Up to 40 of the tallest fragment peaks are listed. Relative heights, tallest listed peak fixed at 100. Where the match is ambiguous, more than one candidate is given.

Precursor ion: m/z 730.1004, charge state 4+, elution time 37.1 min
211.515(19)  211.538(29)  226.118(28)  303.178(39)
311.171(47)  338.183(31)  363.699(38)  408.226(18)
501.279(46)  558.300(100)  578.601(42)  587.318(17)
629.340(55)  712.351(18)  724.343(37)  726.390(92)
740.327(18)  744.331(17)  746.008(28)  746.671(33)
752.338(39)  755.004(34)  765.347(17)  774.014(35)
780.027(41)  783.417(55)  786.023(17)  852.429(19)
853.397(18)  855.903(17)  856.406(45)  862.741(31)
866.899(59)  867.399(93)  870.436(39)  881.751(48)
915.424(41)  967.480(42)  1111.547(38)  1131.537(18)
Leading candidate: GLTGP(+15.99)IGP(+15.99)P(+15.99)GP(+15.99)AGAP(+15.99)GDKGESGPSGPAGPTGAR
Estimated probability: 30%
Measured neutral mass: 2916.372 Da
Peak identities:
y6: 558.300
y8: 726.390
y9: 783.417
y7: 629.340
b4-H2O: 311.171
y5: 501.279
y11: 967.480
y3: 303.178
y10: 870.436
y8++: 363.699
y13: 1111.547
int. GPA: 226.118
y10-H2O: 852.429
y19++: 855.903

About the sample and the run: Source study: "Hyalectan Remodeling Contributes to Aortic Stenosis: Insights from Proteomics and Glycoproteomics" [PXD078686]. Sample origin: Homo sapiens. Proteolysis was carried out with trypsin. Instrument used: Q Exactive HF. Fragmentation used: HCD.